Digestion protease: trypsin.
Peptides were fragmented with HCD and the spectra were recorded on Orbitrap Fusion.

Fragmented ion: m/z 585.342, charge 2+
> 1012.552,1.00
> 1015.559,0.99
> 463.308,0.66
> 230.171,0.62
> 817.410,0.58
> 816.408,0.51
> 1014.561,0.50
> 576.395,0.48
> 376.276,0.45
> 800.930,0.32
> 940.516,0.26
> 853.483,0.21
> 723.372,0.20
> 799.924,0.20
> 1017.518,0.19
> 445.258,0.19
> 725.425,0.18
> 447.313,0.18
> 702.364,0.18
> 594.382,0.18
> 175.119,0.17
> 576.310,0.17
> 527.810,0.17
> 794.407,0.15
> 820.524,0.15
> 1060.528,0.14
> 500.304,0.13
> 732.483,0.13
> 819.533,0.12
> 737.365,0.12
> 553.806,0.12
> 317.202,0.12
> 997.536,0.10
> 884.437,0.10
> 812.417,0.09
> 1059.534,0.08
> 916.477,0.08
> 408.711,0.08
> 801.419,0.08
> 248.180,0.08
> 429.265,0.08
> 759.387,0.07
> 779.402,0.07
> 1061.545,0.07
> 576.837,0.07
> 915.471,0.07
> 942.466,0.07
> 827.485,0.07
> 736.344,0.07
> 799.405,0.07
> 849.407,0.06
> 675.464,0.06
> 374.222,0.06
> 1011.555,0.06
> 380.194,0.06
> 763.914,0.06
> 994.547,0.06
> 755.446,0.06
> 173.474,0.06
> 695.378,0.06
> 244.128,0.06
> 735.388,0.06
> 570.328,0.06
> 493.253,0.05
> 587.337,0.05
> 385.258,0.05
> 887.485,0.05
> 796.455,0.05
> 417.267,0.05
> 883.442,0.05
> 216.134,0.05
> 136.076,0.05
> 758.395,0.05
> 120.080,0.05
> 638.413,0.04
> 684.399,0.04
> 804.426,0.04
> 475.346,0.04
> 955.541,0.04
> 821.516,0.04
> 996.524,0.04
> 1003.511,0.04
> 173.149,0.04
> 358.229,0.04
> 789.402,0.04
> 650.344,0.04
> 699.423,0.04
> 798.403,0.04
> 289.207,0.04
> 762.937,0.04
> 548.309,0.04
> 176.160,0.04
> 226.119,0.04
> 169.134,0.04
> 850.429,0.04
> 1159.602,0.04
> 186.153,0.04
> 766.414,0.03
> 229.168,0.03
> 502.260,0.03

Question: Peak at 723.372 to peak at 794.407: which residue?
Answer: Between the peaks lies a gap of 71.035, matching alanine (A), for which the residue mass is 71.037.

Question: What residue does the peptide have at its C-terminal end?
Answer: It is lysine (K).

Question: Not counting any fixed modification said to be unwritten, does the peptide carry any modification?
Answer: Yep: a TMT 6/10/11-plex tag on the N-terminus and a TMT 6/10/11-plex tag on K7.

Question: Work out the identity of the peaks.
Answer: 376.276 [y(1)] | 447.313 [y(2)] | 594.382 [y(3)] | 725.425 [y(4)] | 796.455 [y(5)] | 853.483 [y(6)] | 317.202 [b(1)] | 374.222 [b(2)] | 445.258 [b(3)] | 576.310 [b(4)] | 723.372 [b(5)] | 794.407 [b(6)] | 289.207 [a(1)] | 417.267 [a(3)] | 548.309 [a(4)] | 695.378 [a(5)] | 766.414 [a(6)] | 576.837 [p-NH3^2+] | 120.080 [Imm-F] | 230.171 [intact tag]

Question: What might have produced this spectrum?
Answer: [TMT6plex]-SGAMFAK[TMT6plex], almost certain

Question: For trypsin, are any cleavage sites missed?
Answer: No missed sites.

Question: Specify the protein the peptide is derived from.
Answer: Crossover junction endonuclease MUS81-like HHH domain-containing protein (CHLRE_09g388726v5, A0A2K3DDZ0), residues 98 to 104.

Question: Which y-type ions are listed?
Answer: y1, y2, y3, y4, y5 and y6.

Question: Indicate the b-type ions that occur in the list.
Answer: b1, b2, b3, b4, b5 and b6.